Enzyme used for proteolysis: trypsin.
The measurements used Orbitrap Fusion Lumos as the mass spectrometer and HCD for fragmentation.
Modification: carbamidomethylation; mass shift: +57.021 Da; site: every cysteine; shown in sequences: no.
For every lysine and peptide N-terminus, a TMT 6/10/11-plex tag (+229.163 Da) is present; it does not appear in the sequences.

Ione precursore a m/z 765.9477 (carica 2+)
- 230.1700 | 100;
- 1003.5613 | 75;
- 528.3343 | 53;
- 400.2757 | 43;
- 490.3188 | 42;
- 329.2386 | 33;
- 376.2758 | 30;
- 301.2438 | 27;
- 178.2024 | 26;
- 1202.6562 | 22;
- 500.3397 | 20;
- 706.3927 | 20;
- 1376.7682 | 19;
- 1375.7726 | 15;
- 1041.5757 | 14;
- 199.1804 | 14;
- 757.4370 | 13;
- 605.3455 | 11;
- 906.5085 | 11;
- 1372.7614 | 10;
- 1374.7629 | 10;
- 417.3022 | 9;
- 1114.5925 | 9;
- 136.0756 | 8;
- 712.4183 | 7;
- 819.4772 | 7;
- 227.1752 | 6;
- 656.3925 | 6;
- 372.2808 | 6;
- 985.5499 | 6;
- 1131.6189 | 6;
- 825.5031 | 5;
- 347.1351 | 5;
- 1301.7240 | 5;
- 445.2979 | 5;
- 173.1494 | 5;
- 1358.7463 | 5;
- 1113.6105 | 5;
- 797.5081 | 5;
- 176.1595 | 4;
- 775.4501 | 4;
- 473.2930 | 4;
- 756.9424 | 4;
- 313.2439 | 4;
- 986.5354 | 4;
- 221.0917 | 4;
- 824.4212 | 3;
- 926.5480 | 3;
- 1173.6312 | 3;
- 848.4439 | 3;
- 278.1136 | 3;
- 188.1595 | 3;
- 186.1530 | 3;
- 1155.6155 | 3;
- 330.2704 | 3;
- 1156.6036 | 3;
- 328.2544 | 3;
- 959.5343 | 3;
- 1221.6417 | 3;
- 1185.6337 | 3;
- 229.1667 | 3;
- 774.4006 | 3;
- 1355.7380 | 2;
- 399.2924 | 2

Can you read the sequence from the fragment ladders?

The precursor at m/z 765.9477 with charge 2+ has a neutral mass of 1529.881 Da.

y series, C-terminal residue first, counted from water plus a proton (19.018):
y1 376.2758: +357.2580 = K(+229.16)
y2 490.3188: +114.0430 = N
y3 605.3455: +115.0267 = D
y4 706.3927: +101.0472 = T
y5 819.4772: +113.0845 = L/I
y6 906.5085: +87.0313 = S
y7 1003.5613: +97.0528 = P
y8 1131.6189: +128.0576 = Q
y9 1202.6562: +71.0373 = A
What remains between the final y ion and the whole peptide (MH+)? 328.23 = V with the terminal +229.16

b series, N-terminal end first, starting from the mass of a proton (1.007):
b1 329.2386: +328.2313 = V with the terminal +229.16
b2 400.2757: +71.0371 = A
b3 528.3343: +128.0586 = Q
b5 712.4183: +184.0840 = possibly P + S (order not shown)
b6 825.5031: +113.0848 = L/I
b7 926.5480: +101.0449 = T
b8 1041.5757: +115.0277 = D
b9 1155.6155: +114.0398 = N
(MH+ - H2O) less the final b ion: 357.26 = K(+229.16)

VAQPSITDNK, calculated mass 1529.882 Da, is the peptide that was matched. The masses do not tell L from I, so that choice is not read from the ladders.

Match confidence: 99%
Annotated peaks: y1 +K = 376.2758, y2 +N = 490.3188, y3 +D = 605.3455, y4 +T = 706.3927, y5 +I = 819.4772, y6 +S = 906.5085, y7 +P = 1003.5613, y8 +Q = 1131.6189, y9 +A = 1202.6562, b1 +V = 329.2386, b2 +A = 400.2757, b3 +Q = 528.3343, b5 +PS = 712.4183, b6 +I = 825.5031, b7 +T = 926.5480, b8 +D = 1041.5757, b9 +N = 1155.6155, y2-NH3 = 473.2930, y7-H2O = 985.5499, y7-NH3 = 986.5354, y8-H2O = 1113.6105, y8-NH3 = 1114.5925, y9-NH3 = 1185.6337, a1 = 301.2438, a2 = 372.2808, a3 = 500.3397, a6 = 797.5081, precursor-H2O++ = 756.9424, precursor-NH3++ = 757.4370, cleaved tag = 230.1700